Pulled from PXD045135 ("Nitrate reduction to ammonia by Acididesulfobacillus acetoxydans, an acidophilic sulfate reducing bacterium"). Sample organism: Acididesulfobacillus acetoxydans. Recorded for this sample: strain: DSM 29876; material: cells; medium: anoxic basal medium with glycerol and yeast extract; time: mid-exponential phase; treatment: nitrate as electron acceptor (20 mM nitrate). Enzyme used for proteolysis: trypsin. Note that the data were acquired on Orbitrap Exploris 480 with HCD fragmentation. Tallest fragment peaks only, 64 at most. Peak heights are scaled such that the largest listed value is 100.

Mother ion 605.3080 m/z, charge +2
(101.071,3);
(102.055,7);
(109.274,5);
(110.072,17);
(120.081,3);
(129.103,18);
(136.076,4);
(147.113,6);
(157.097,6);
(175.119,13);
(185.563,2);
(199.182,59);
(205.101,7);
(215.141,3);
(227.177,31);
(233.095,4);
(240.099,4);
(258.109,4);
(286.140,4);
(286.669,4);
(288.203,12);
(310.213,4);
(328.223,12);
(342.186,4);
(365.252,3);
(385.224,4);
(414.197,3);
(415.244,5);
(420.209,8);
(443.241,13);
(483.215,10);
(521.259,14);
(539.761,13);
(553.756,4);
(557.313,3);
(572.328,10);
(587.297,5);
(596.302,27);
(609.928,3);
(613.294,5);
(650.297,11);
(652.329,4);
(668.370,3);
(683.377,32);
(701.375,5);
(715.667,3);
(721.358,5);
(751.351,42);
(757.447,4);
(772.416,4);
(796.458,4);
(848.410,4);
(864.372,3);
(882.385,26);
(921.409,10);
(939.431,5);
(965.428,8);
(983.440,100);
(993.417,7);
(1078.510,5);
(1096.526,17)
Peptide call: ILTMTETGSEK
How sure: very high
Also possible: none in contention
Mods: none
Precursor mass error: +4.6 ppm
Backbone bonds with an ion: 8 of 10
Species: Acididesulfobacillus acetoxydans
Neutral mass: 1208.601 Da
Peak assignments: 102.055 imm E, 129.103 y1-H2O, 147.113 y1, 199.182 a2, 205.101 int(TM-CO), 215.141 int(LT), 227.177 b2, 233.095 int(TM), 310.213 b3-H2O, 328.223 b3, 420.209 y4, 483.215 y9-H2O^2, 521.259 y5, 539.761 y10-H2O^2, 596.302 prec-H2O^2, 650.297 y6, 751.351 y7, 864.372 y8-H2O, 882.385 y8, 965.428 y9-H2O, 983.440 y9, 1078.510 y10-H2O, 1096.526 y10
Likely interfering peptide: RAGSAPKDQAQDQETHGGATSSAAEHFLR (5+), giving 175.119 y1, 288.203 y2, 443.241 b5, 572.328 y4, 701.375 y5, 772.416 y6